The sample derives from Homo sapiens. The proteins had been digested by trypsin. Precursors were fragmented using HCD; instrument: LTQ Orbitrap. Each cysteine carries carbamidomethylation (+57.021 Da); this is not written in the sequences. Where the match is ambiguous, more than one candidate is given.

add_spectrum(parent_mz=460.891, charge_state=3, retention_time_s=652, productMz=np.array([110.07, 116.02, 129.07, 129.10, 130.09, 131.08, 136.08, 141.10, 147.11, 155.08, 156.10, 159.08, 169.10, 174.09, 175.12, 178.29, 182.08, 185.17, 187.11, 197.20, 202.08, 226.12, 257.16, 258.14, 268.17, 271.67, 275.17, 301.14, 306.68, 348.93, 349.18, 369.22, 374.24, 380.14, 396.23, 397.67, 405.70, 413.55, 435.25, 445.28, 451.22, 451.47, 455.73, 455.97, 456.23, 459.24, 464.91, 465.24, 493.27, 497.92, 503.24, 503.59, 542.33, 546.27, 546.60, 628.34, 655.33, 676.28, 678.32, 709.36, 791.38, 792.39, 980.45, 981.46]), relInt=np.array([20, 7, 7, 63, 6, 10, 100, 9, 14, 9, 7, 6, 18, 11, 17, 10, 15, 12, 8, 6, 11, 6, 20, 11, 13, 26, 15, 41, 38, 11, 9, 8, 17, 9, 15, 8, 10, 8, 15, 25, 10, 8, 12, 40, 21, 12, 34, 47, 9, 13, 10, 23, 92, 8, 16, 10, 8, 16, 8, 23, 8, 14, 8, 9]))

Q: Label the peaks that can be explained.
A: y1 = 147.11, y2 = 275.17, y3 = 374.24, y4 = 445.28, y5 = 542.33, y5 2+ = 271.67, y8 = 980.45, b2 = 202.08, b6 = 676.28, y1-H2O = 129.10, y1-NH3 = 130.09, y2-H2O = 257.16, y2-NH3 = 258.14, y9-NH3 2+ = 546.27, a2 = 174.09, internal PAV = 268.17, internal PAVQ = 396.23, imm(Y) = 136.08, y8 M+1 = 981.46

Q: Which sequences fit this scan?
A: NSAKDCYPAVQK, 99%